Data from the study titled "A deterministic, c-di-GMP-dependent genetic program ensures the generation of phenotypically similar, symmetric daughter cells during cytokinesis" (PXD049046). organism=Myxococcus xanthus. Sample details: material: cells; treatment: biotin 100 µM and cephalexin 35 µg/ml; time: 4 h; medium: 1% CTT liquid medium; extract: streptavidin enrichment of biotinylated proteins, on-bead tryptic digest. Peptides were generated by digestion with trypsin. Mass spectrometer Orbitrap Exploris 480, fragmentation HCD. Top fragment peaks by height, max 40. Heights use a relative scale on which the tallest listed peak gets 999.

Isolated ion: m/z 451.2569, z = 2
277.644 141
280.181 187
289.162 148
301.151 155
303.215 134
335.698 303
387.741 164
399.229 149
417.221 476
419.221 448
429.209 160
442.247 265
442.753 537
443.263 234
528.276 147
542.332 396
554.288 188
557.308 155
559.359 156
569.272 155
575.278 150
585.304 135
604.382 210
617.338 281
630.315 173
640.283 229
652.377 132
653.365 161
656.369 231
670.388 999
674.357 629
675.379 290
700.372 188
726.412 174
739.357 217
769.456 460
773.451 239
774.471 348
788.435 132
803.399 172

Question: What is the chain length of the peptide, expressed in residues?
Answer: The peptide has 9 residues.

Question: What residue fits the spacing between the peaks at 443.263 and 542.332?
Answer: A residue mass of 99.068, that of valine (V), matches the observed gap of 99.069.

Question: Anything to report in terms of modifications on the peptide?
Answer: No, there is none to report.

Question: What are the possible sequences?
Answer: IKGGSVQVN
Estimated confidence: 95%

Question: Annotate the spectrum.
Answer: y8 = 788.435 | b5 = 443.263 | b6 = 542.332 | b7 = 670.388 | b7 2+ = 335.698 | b8 = 769.456 | y5-H2O = 528.276 | y6-H2O = 585.304 | b7-H2O = 652.377 | b7-NH3 = 653.365 | precursor-H2O 2+ = 442.247 | precursor-NH3 2+ = 442.753 | internal-GGSV = 301.151

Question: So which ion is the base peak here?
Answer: Ion: b7. m/z: 670.388. Corresponds to the first 7 residues (IKGGSVQ), charge 1+.

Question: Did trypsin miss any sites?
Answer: Uncut after K2; total 1.

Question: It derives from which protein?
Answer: DUF6484 domain-containing protein (HNV28_16840, A0A7Y4IIN0), residues 169 to 177.